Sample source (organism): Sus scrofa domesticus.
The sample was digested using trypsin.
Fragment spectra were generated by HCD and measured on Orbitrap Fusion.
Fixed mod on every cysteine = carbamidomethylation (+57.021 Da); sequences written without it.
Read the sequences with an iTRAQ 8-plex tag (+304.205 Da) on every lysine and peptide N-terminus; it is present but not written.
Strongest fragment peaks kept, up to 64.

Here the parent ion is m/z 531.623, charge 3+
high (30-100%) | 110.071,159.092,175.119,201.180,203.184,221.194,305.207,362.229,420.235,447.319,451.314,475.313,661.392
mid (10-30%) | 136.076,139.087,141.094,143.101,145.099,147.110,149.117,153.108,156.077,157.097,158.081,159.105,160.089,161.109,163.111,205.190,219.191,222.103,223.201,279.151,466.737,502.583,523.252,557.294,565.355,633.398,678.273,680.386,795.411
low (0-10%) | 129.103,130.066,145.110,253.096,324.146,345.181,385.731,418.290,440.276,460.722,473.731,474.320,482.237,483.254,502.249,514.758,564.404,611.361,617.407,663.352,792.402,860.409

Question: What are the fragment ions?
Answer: 110.071 = imm. H, 159.092 = imm. W, 305.207 = whole tag, 362.229 = b1, 447.319 = a2, 451.314 = y1, 466.737 = y5^2, 475.313 = b2, 514.758 = b6^2, 565.355 = y2, 633.398 = a3, 661.392 = b3, 663.352 = y3-NH3, 680.386 = y3, 795.411 = y4

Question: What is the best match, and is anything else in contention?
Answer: GIWHN(deam)DNK
P(correct): 99%
Other possibilities: nothing close

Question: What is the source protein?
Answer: Creatine kinase B-type (CKB, Q29594), residues 216 to 223 (not unique: other genes encoding it, 1).

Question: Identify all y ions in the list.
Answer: y1, y2, y3, y4 and y5.

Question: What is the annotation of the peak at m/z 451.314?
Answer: The signal at m/z 451.314 is annotated y1: the last residue (K), charge 1+.

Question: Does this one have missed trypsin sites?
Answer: Zero.